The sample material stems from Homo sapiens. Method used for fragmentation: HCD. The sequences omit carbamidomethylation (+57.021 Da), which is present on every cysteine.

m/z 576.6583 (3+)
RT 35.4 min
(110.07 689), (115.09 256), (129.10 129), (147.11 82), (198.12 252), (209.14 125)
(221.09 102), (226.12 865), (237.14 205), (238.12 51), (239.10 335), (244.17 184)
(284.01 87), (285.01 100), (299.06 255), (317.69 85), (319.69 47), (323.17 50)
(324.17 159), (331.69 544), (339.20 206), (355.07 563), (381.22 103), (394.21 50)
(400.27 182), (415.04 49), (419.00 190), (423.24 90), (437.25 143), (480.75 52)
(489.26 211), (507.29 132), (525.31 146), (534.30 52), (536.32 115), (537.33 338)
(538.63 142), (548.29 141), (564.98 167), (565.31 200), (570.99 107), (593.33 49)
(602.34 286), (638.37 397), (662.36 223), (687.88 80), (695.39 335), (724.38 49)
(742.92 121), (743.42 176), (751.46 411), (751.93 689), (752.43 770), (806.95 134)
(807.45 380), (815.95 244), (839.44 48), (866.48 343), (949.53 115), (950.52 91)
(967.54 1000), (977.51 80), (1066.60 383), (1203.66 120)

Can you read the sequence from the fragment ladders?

For precursor m/z 576.6583 and charge 3+: neutral mass 1726.953 Da.

y ladder, read from the C-terminal end, beginning with water plus a proton (19.018):
y1 147.11: +128.09 = K
y2 244.17: +97.06 = P
y3 400.27: +156.10 = R
y4 537.33: +137.06 = H
y5 638.37: +101.04 = T
y6 751.46: +113.09 = L/I
y7 866.48: +115.02 = D
y8 967.54: +101.06 = T
y9 1066.60: +99.06 = V
y10 1203.66: +137.06 = H
Final y -> MH+: 524.30 = a gap (residues unknown)

b ladder from the N-terminus, baseline proton = 1.007:
b2 226.12: +225.11 = maybe P + Q; order not shown
b3 339.20: +113.08 = L/I
b5 525.31: +186.11 = maybe S + V; order not shown
b6 662.36: +137.05 = H
b 977.51: +315.15 = a gap (residues unknown)

These steps get as far as <225.11>L<186.11>HVTDLTHRPK, leaving the gaps open. Each L may be isoleucine.

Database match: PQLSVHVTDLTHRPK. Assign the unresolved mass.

- PQ: calculated 225.111, observed 225.11
- SV: calculated 186.100, observed 186.11
Its calculated mass is 1726.948 Da, and the precursor gives 1726.953.

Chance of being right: 99%
Peaks accounted for: y(1) +K = 147.11 | y(2) +P = 244.17 | y(3) +R = 400.27 | y(4) +H = 537.33 | y(5) +T = 638.37 | y(5)^2+ = 319.69 | y(6) +L = 751.46 | y(7) +D = 866.48 | y(8) +T = 967.54 | y(9) +V = 1066.60 | y(10) +H = 1203.66 | y(10)^2+ = 602.34 | y(12)^2+ +SV = 695.39 | y(13)^2+ +L = 751.93 | y(14)^2+ +Q = 815.95 | b(2) +PQ = 226.12 | b(3) +L = 339.20 | b(5) +SV = 525.31 | b(6) +H = 662.36 | b(6)^2+ = 331.69 | b(7)^2+ +V = 381.22 | b(9) +TD = 977.51 | b(9)^2+ = 489.26 | y(1)-H2O = 129.10 | y(8)-H2O = 949.53 | y(8)-NH3 = 950.52 | y(10)-H2O^2+ = 593.33 | y(13)-H2O^2+ = 742.92 | y(14)-H2O^2+ = 806.95 | y(14)-NH3^2+ = 807.45 | b(5)-H2O = 507.29 | b(6)-NH3^2+ = 323.17 | b(7)-H2O = 743.42 | b(8)-NH3^2+ = 423.24 | b(9)-NH3^2+ = 480.75 | a(2) = 198.12 | prec-NH3^3+ = 570.99 | VH-CO internal = 209.14 | VH internal = 237.14 | SVH internal = 324.17 | LSVH internal = 437.25 | immonium H = 110.07 | y(13)^2+ 13C = 752.43